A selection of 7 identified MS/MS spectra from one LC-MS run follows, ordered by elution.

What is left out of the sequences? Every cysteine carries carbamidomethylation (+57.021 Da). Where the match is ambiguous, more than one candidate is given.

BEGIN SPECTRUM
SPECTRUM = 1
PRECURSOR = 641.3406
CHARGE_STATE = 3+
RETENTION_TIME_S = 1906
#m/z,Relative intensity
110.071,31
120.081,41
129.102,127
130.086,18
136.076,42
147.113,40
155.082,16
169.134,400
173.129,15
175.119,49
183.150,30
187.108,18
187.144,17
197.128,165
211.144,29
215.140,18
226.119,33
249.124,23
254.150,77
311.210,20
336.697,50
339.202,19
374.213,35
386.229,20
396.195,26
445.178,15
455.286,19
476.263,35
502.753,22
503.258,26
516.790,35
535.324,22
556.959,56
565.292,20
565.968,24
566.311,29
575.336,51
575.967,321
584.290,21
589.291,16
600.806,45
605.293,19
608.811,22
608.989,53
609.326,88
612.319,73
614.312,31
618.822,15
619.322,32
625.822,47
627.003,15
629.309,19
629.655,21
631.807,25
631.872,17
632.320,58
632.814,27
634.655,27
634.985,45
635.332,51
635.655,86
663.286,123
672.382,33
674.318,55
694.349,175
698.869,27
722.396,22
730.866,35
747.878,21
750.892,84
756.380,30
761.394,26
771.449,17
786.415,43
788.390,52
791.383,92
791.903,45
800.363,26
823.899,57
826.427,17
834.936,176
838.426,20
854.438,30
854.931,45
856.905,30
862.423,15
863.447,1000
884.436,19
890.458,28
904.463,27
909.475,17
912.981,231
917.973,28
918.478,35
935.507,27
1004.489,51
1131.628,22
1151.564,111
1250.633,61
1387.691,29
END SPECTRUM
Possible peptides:
1. PVGPALHVFNVKCEAQR	99%
What each peak is:
  110.071 imm(H)
  120.081 imm(F)
  155.082 int(GP)
  169.134 a2
  175.119 y1
  197.128 b2
  226.119 int(GPA)
  254.150 b3
  336.697 b7^2+
  339.202 int(GPAL)
  374.213 y3
  386.229 b8^2+
  396.195 y6^2+
  502.753 y8^2+
  503.258 y4
  516.790 b10^2+
  535.324 b6
  556.959 y14^3+
  575.967 y15^3+
  608.989 y16^3+
  609.326 y16^3+ isotope
  625.822 y10^2+
  635.332 precursor-H2O^3+
  663.286 y5
  672.382 b7
  694.349 y11^2+
  750.892 y12^2+
  771.449 b8
  786.415 y13^2+
  791.383 y6
  826.427 y14-NH3^2+
  834.936 y14^2+
  854.438 y15-H2O^2+
  854.931 y15-NH3^2+
  863.447 y15^2+
  890.458 y7
  904.463 y16-NH3^2+
  912.981 y16^2+
  1004.489 y8
  1131.628 b11
  1151.564 y9
  1250.633 y10
  1387.691 y11

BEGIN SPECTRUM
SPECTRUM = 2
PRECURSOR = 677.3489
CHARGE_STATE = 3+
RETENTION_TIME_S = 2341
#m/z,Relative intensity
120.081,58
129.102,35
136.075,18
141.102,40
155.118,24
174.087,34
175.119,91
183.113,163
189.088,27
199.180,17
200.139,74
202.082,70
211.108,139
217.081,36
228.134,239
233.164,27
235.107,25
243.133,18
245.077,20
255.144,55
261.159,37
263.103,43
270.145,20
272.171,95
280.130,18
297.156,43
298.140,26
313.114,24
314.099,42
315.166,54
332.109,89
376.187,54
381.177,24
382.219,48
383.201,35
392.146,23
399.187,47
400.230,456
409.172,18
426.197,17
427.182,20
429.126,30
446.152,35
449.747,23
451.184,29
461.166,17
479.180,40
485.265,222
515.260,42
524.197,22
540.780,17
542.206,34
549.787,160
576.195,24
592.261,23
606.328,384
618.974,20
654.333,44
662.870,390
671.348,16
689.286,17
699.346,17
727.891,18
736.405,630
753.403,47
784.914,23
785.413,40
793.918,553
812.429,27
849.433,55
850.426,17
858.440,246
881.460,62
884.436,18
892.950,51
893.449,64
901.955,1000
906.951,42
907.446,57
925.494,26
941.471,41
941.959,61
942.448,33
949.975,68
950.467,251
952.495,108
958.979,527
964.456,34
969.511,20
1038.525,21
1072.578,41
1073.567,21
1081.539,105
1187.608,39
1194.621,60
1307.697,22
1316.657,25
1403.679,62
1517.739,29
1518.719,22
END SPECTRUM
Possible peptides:
1. INSEDFLLEAQVRDQPR	99%
What each peak is:
  120.081 imm(F)
  174.087 int(NS-CO)
  175.119 y1
  189.088 int(SE-CO)
  200.139 a2
  202.082 int(NS)
  211.108 b2-NH3
  217.081 int(SE)
  228.134 b2
  233.164 int(FL-CO)
  235.107 int(DF-CO)
  243.133 int(LE)
  245.077 int(ED)
  255.144 y2-NH3
  261.159 int(FL)
  263.103 int(DF)
  272.171 y2
  297.156 b3-H2O
  298.140 b3-NH3
  314.099 int(SED-H2O)
  315.166 b3
  332.109 int(SED)
  376.187 int(DFL)
  382.219 y3-H2O
  383.201 y3-NH3
  392.146 int(EDF)
  400.230 y3
  426.197 b4-H2O
  427.182 b4-NH3
  446.152 int(NSED)
  449.747 y7^2+
  479.180 int(SEDF)
  485.265 y8^2+
  515.260 y4
  540.780 y9-H2O^2+
  542.206 b5-NH3
  549.787 y9^2+
  606.328 y10^2+
  654.333 y5-NH3
  662.870 y11^2+
  727.891 y12-NH3^2+
  736.405 y12^2+
  753.403 y6-NH3
  784.914 y13-H2O^2+
  785.413 y13-H2O^2+ isotope
  793.918 y13^2+
  849.433 y14-H2O^2+
  858.440 y14^2+
  881.460 y7-NH3
  892.950 y15-H2O^2+
  893.449 y15-NH3^2+
  901.955 y15^2+
  949.975 y16-H2O^2+
  950.467 y16-NH3^2+
  952.495 y8-NH3
  958.979 y16^2+
  1081.539 y9-NH3
  1194.621 y10-NH3
  1307.697 y11-NH3

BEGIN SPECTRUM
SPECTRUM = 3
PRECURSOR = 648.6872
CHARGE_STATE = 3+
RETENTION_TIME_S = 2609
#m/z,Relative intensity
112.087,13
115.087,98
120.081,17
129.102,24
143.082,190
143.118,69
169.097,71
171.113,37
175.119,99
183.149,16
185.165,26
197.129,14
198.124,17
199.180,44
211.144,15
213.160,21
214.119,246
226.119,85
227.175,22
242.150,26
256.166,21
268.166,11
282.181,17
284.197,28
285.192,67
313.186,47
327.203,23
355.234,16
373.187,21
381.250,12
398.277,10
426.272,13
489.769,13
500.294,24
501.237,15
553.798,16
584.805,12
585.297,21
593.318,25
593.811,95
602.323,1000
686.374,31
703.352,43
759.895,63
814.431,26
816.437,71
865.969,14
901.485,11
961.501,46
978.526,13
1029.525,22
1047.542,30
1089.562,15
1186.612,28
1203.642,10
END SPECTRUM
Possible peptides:
1. AAAVLLSDPQFQWSVRR	99%
What each peak is:
  112.087 imm(R-NH3)
  115.087 a2
  120.081 imm(F)
  143.082 b2
  143.118 int(AV-CO)
  171.113 int(AV)
  175.119 y1
  185.165 int(VL-CO)
  198.124 int(PQ-CO)
  199.180 int(LL-CO)
  213.160 int(VL)
  214.119 b3
  226.119 int(PQ)
  227.175 int(LL)
  242.150 int(AAV)
  284.197 int(AVL)
  285.192 a4
  313.186 b4
  355.234 int(AAVL)
  373.187 int(PQF)
  398.277 a5
  426.272 b5
  489.769 y7^2+
  500.294 y4-NH3
  553.798 y8^2+
  593.318 y9-H2O^2+
  593.811 y9-NH3^2+
  602.323 y9^2+
  686.374 y5-NH3
  703.352 y11^2+
  759.895 y12^2+
  814.431 y6-NH3
  816.437 y13^2+
  865.969 y14^2+
  901.485 y15^2+
  961.501 y7-NH3
  978.526 y7
  1089.562 y8-NH3
  1186.612 y9-NH3
  1203.642 y9

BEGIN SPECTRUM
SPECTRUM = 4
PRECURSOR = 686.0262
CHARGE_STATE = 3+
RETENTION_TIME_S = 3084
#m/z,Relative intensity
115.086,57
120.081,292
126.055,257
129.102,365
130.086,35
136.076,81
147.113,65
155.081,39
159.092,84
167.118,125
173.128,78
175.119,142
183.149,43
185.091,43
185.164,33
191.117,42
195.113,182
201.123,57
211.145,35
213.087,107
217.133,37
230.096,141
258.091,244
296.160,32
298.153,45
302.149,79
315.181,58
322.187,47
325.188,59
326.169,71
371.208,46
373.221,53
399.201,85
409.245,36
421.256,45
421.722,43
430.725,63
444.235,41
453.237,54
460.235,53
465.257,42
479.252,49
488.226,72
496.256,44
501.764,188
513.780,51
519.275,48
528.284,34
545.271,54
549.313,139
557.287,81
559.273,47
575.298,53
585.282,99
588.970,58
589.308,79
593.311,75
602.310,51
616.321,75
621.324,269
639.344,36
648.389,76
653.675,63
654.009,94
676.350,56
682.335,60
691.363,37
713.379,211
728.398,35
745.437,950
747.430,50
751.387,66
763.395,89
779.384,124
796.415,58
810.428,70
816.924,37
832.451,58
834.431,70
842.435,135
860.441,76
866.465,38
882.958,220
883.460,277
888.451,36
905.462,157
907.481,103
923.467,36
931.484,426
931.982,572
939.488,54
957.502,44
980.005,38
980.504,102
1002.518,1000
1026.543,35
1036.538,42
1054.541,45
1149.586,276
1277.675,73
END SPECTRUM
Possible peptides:
1. PPPPGFWKFPCPVQVFR	99%
What each peak is:
  120.081 imm(F)
  155.081 int(PG)
  159.092 imm(W)
  167.118 a2
  175.119 y1
  195.113 b2
  230.096 int(PC-CO)
  258.091 int(PC)
  302.149 int(PGF)
  315.181 int(WK)
  322.187 y2
  325.188 int(PVQ)
  371.208 b4-H2O
  373.221 y6^2+
  399.201 int(PPGF)
  421.256 y3
  453.237 y7^2+
  488.226 int(PGFW)
  496.256 int(PPPGF)
  501.764 y8^2+
  519.275 int(GFWK)
  549.313 y4
  575.298 y9^2+
  585.282 int(PPGFW)
  588.970 y14^3+
  589.308 y14^3+ isotope
  593.311 b6
  616.321 int(PGFWK)
  621.324 y15^3+
  639.344 y10^2+
  648.389 y5
  653.675 y16^3+
  654.009 y16^3+ isotope
  682.335 int(PPPGFW)
  713.379 int(PPGFWK)
  745.437 y6
  763.395 int(PGFWKF)
  779.384 b7
  834.431 y13^2+
  882.958 y14^2+
  883.460 y14^2+ isotope
  888.451 y7-NH3
  905.462 y7
  907.481 b8
  931.484 y15^2+
  931.982 y15^2+ isotope
  980.005 y16^2+
  1002.518 y8
  1036.538 b9-H2O
  1054.541 b9
  1149.586 y9
  1277.675 y10

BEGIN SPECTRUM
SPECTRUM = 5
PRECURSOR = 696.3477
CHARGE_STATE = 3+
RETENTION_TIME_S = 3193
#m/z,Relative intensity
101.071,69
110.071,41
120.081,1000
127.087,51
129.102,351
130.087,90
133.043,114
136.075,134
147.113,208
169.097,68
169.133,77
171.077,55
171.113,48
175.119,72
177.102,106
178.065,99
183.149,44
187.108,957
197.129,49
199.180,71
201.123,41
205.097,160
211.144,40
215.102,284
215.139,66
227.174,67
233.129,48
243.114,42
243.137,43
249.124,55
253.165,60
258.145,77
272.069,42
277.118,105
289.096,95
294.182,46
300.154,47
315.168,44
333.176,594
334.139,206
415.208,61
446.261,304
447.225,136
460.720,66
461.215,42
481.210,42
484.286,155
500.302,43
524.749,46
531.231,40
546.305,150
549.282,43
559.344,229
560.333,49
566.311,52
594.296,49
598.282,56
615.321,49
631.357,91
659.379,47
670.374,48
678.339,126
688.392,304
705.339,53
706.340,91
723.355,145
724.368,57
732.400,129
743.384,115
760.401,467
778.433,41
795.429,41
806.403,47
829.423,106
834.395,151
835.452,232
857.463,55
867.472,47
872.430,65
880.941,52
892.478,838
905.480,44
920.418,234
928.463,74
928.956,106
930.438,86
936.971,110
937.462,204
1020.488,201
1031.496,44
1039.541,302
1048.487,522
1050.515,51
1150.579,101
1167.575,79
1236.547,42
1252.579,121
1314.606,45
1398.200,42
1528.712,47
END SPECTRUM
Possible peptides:
1. DVLRFECQFGFELIGEK	99%
What each peak is:
  101.071 imm(Q)
  120.081 imm(F)
  129.102 y1-H2O
  130.087 y1-NH3
  133.043 imm(C(cam))
  147.113 y1
  171.113 int(IG)
  177.102 int(FG-CO)
  187.108 a2
  199.180 int(LI-CO)
  205.097 int(FG)
  215.102 b2
  227.174 int(LI)
  249.124 int(FE-CO)
  258.145 y2-H2O
  277.118 int(FE)
  289.096 int(CQ)
  300.154 int(IGE)
  315.168 y3-H2O
  333.176 y3
  334.139 int(GFE)
  446.261 y4
  447.225 int(GFEL)
  460.720 b7^2+
  481.210 int(FGFE)
  484.286 b4
  524.749 b8^2+
  546.305 int(LRFE)
  559.344 y5
  598.282 b9^2+
  631.357 b5
  670.374 y6-H2O
  688.392 y6
  732.400 a6
  760.401 b6
  835.452 y7
  892.478 y8
  920.418 b7
  928.463 y15-NH3^2+
  928.956 y15-NH3^2+ isotope
  936.971 y15^2+
  1020.488 a8
  1039.541 y9
  1048.487 b8
  1150.579 y10-NH3
  1252.579 b10

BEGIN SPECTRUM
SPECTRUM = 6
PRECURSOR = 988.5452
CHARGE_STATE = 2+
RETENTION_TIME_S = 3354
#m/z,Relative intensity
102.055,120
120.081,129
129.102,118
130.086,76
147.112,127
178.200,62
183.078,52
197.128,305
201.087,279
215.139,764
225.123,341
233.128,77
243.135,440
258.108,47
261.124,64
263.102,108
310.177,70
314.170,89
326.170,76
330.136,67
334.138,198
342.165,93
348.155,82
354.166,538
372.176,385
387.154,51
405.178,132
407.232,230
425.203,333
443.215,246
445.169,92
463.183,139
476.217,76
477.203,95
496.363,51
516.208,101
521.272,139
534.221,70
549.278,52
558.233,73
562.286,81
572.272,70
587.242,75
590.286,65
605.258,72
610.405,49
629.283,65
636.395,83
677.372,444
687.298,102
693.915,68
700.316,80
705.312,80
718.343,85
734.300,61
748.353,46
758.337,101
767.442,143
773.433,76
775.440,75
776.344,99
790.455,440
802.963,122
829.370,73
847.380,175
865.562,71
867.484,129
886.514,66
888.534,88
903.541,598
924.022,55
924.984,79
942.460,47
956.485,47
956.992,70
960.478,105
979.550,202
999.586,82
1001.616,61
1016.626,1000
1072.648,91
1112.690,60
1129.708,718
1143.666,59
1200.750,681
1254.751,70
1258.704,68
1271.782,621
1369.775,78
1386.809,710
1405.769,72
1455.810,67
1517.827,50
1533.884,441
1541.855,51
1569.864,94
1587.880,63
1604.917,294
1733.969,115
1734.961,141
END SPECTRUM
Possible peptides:
1. EIEAFDAAILLIRNPYK	99%
What each peak is:
  102.055 a1
  120.081 imm(F)
  129.102 y1-H2O
  130.086 y1-NH3
  147.112 y1
  183.078 int(EA-H2O)
  201.087 int(EA)
  215.139 a2
  225.123 b2-H2O
  233.128 int(PY-CO)
  243.135 b2
  258.108 int(DAA)
  261.124 int(PY)
  263.102 int(FD)
  310.177 y2
  314.170 int(IEA)
  334.138 int(AFD)
  348.155 int(EAF)
  354.166 b3-H2O
  372.176 b3
  405.178 int(AFDA)
  407.232 y3
  425.203 b4-H2O
  443.215 b4
  463.183 int(EAFD)
  496.363 int(LLIR)
  521.272 y4
  562.286 a5
  572.272 b5-H2O
  590.286 b5
  636.395 y11^2+
  677.372 y5
  687.298 b6-H2O
  693.915 y12^2+
  705.312 b6
  748.353 a7
  758.337 b7-H2O
  767.442 y13^2+
  773.433 y6-NH3
  776.344 b7
  790.455 y6
  802.963 y14^2+
  829.370 b8-H2O
  847.380 b8
  867.484 y15^2+
  886.514 y7-NH3
  903.541 y7
  924.022 y16^2+
  942.460 b9-H2O
  960.478 b9
  979.550 precursor-H2O^2+
  999.586 y8-NH3
  1016.626 y8
  1112.690 y9-NH3
  1129.708 y9
  1200.750 y10
  1254.751 y11-NH3
  1271.782 y11
  1369.775 y12-NH3
  1386.809 y12
  1455.810 b13
  1533.884 y13
  1569.864 b14
  1587.880 y14-NH3
  1604.917 y14
  1733.969 y15
  1734.961 y15 isotope

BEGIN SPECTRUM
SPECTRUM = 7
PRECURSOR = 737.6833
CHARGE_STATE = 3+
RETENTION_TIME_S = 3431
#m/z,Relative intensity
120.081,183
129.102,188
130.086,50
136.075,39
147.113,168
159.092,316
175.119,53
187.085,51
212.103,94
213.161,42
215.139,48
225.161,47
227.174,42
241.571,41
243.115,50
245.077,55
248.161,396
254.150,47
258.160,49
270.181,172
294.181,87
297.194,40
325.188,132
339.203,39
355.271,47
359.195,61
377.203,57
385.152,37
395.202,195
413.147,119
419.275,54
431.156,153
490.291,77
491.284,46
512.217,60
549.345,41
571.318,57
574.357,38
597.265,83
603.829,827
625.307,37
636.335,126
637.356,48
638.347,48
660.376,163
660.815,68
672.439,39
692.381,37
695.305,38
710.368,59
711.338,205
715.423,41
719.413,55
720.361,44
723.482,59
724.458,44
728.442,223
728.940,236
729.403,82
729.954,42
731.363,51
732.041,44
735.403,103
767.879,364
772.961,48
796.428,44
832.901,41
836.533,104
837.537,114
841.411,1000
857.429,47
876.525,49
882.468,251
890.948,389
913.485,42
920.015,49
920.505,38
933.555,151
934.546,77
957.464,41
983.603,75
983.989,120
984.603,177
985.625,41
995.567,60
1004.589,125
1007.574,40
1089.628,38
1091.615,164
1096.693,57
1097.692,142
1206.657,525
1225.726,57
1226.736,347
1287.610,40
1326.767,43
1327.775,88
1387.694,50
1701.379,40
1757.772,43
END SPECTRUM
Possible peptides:
1. EDWVFLTRFCFLSDYGR	99%
What each peak is:
  120.081 imm(F)
  136.075 imm(Y)
  159.092 imm(W)
  175.119 y1
  245.077 b2
  395.202 y3
  413.147 b3-H2O
  431.156 b3
  512.217 b4-H2O
  597.265 y5
  660.815 y10^2+
  711.338 y11^2+
  767.879 y12^2+
  832.901 y13-NH3^2+
  841.411 y13^2+
  857.429 y7
  890.948 y14^2+
  983.989 y15^2+

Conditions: Sample details: run type: standard. Tandem mass spectra were obtained by HCD. These are synthetic peptides, not a digest.